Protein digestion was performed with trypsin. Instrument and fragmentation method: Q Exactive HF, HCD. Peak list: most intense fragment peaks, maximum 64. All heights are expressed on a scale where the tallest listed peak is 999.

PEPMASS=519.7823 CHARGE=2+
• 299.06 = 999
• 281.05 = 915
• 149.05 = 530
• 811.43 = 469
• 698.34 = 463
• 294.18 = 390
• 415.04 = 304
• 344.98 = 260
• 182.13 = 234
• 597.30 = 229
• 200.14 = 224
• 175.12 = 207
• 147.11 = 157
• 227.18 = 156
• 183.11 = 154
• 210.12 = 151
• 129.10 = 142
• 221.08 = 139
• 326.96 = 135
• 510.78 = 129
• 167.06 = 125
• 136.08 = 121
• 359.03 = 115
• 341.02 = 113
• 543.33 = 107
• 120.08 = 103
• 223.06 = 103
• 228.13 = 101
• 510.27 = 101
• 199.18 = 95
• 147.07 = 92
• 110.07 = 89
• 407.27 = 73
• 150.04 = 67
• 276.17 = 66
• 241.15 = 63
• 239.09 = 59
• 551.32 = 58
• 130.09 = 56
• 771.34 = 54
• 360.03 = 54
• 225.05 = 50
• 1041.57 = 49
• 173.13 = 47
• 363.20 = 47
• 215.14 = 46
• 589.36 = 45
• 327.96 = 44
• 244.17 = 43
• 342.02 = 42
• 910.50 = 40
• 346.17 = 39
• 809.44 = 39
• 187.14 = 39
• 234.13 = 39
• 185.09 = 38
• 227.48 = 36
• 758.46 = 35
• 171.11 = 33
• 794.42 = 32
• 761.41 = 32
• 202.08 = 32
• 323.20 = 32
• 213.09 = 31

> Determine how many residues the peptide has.
Peptide length = 9 residues.

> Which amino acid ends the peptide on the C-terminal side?
R (arginine).

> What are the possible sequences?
{"QVITSFSTR": "99%"}

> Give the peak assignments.
811.43: y7, 698.34: y6, 597.30: y5, 200.14: a2, 175.12: y1, 210.12: b2-H2O, 510.78: precursor-H2O++, 120.08: immonium F, 228.13: b2, 510.27: y4, 276.17: y2, 363.20: y3, 910.50: y8, 346.17: y3-NH3, 323.20: b3-H2O

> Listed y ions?
y1, y2, y3, y4, y5, y6, y7 and y8.

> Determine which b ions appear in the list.
b2.

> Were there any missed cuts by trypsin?
No missed sites.